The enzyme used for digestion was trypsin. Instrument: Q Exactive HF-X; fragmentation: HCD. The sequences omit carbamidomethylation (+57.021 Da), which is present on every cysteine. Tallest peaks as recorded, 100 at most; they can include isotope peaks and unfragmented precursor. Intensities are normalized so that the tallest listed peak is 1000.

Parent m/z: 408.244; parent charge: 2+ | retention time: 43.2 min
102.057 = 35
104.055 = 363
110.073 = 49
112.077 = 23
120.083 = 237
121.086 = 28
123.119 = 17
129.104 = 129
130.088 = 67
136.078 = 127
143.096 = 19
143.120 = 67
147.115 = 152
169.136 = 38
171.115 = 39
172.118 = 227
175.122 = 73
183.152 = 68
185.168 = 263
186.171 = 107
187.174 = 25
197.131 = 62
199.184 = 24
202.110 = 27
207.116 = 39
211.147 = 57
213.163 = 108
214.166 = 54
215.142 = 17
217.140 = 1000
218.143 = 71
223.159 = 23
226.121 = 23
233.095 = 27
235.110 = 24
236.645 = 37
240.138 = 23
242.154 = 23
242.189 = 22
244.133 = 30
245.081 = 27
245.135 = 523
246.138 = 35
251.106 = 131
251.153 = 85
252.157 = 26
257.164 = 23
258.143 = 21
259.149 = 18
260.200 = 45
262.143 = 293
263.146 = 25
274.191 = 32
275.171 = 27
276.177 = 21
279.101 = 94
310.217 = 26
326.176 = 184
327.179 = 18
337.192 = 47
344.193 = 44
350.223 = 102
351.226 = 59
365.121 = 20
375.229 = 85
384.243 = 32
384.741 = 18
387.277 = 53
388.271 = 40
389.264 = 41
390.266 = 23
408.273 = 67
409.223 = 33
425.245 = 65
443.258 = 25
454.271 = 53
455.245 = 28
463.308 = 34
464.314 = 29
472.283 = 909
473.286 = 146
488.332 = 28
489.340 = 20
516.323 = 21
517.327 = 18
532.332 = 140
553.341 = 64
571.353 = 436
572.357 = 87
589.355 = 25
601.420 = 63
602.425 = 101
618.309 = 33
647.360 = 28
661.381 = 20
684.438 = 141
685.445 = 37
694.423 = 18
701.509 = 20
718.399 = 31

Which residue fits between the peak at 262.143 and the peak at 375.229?
gap=113.086; residue=leucine or isoleucine (L/I); residue mass=113.084

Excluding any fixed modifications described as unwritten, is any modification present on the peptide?
No modifications to list.

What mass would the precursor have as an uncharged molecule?
814.473 Da, obtained as 2 × (m/z − 1.00728).

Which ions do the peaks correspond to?
| m/z | ion |
|---|---|
| 147.115 | y1 +K |
| 262.143 | y2 +D |
| 375.229 | y3 +L |
| 472.283 | y4 +P |
| 236.645 | y4^2+ |
| 571.353 | y5 +V |
| 684.438 | y6 +L |
| 245.135 | b2 +ML |
| 129.104 | y1-18 |
| 130.088 | y1-17 |
| 244.133 | y2-18 |
| 454.271 | y4-18 |
| 553.341 | y5-18 |
| 217.140 | a2 |
| 169.136 | internal-VP-28 |
| 183.152 | internal-PL-28 |
| 185.168 | internal-LV-28 |
| 197.131 | internal-VP |
| 211.147 | internal-PL |
| 213.163 | internal-LV |
| 310.217 | internal-LVP |
| 326.176 | internal-PLD |
| 425.245 | internal-VPLD |
| 104.055 | immonium M |
| 218.143 | a2 iso1 |
| 246.138 | b2 iso1 |
| 263.146 | y2 iso1 |
| 327.179 | internal-PLD iso1 |
| 473.286 | y4 iso1 |
| 572.357 | y5 iso1 |
| 685.445 | y6 iso1 |

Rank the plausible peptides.
MLVPLDK (99%)

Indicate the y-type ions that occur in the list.
y1, y2, y3, y4, y5 and y6.

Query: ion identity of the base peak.
At m/z 217.140 the ion is a2, which denotes the first 2 residues (ML), charge 1+, minus CO.

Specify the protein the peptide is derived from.
Spermidine/putrescine ABC transporter substrate-binding protein (CKN69_06885, A0A7Z8CYE8, Carnobacterium divergens), residues 102 to 108.

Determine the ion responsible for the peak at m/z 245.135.
That's b2 at m/z 245.135, in other words the first 2 residues (ML), charge 1+.